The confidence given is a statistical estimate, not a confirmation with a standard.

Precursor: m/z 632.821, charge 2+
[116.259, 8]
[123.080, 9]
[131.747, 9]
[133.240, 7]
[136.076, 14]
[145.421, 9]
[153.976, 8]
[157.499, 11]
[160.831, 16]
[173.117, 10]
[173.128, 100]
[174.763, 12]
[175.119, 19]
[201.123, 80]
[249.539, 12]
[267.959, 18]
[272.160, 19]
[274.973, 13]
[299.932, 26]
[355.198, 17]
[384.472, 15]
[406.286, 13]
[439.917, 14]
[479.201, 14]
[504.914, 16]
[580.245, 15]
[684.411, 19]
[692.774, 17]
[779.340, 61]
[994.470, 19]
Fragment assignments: 175.119: y1 +R, 479.201: y4 +C[Carbamidomethyl]GS, 580.245: y5 +T, 779.340: y7 +AQ, 201.123: b2 +SL, 272.160: b3 +A, 355.198: b4-H2O, 173.128: a2
Best candidate: SLATLAQTC[Carbamidomethyl]GSR, probability 0.99
PTMs: carbamidomethylation on C9
Formula: C50H89N17O19S
Bond coverage: 6 of 11
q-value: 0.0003
Protein: Uncharacterized AAA domain-containing protein ycf46 (Synpcc7942_0417, Q31R70)
Organism: Synechococcus elongatus
Observed mass: 1263.627 Da

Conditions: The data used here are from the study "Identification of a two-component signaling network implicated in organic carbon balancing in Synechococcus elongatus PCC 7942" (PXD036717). Organism of origin: Synechococcus elongatus PCC 7942 = FACHB-805. Conditions of this sample: strain: PCC 7942; material: cells; genotype: sucrose export strain (CscB-SPS); extract: streptavidin-enriched biotinylated proteins; comparison: RpaA-APEX2 bait versus parent strain without fusion. The digesting enzyme was trypsin. Instrument: Q Exactive. Charge deconvolution was applied to those fragments whose charge was readable.